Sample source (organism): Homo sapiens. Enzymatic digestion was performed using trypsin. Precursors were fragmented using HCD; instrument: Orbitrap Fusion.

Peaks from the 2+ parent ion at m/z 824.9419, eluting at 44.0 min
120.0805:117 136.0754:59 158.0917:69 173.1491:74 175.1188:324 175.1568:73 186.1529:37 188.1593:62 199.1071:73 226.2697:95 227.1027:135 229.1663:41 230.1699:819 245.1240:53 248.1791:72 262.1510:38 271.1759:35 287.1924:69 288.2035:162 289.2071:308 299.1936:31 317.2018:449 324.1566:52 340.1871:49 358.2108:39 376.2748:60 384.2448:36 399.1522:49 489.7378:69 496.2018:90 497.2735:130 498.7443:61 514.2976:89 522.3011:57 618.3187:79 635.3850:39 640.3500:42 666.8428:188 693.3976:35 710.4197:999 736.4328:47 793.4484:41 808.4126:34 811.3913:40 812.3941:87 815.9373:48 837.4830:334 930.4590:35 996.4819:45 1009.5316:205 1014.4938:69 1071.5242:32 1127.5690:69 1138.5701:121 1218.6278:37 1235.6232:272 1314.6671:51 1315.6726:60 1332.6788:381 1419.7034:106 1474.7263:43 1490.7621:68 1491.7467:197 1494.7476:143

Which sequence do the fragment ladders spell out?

For the precursor at m/z 824.9419 in charge state 2+, the neutral mass is 1647.869 Da.

From a start of water plus a proton (19.018), the y ions read from the C-terminal end:
y1 175.1188: +156.1010 = R
y2 262.1510: +87.0322 = S
y4 522.3011: +260.1501 = a gap that fits F + L/I (order open)
y5 635.3850: +113.0839 = L/I
y6 736.4328: +101.0478 = T
y7 837.4830: +101.0502 = T
y9 1009.5316: +172.0486 = a gap that fits D + G (order open)
y10 1138.5701: +129.0385 = E
y11 1235.6232: +97.0531 = P
y12 1332.6788: +97.0556 = P
From the final y ion to the whole peptide (MH+): 316.20 = S with the terminal +229.16

Series: b; read from: N-terminus; start: a proton (1.007):
b1 317.2018: +316.1945 = S with the terminal +229.16
b? 640.3500: +323.1482 = a gap that fits H + W (order open)
b? 812.3941: +172.0441 = a gap that fits D + G (order open)
b? 1014.4938: +202.0997 = perhaps T + T
b? 1127.5690: +113.0752 = L/I

Putting the steps together: [+229.1629]-SPPE<gap 172.0441>TTL<gap 260.1501>SR. This is not a full sequence. Read L as L or I.

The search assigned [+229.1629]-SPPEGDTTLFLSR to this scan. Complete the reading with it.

- GD: calculated 172.048, observed 172.0441
- FL: calculated 260.152, observed 260.1501
The peptide's calculated mass is 1647.867 Da.

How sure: 99%
Annotated peaks:
175.1188: y1
262.1510: y2
522.3011: y4
635.3850: y5
736.4328: y6
837.4830: y7
1009.5316: y9
1138.5701: y10
1235.6232: y11
618.3187: y11(2+)
1332.6788: y12
666.8428: y12(2+)
317.2018: b1
640.3500: b4
812.3941: b6
1014.4938: b8
1127.5690: b9
158.0917: y1-NH3
245.1240: y2-NH3
358.2108: y3-NH3
1314.6671: y12-H2O
996.4819: b8-H2O
289.2071: a1
815.9373: precursor-H2O(2+)
199.1071: PE-CO internal
227.1027: PE internal
324.1566: PPE internal
399.1522: PEGD internal
496.2018: PPEGD internal
120.0805: immonium F
230.1699: cleaved tag
1315.6726: y12-H2O iso1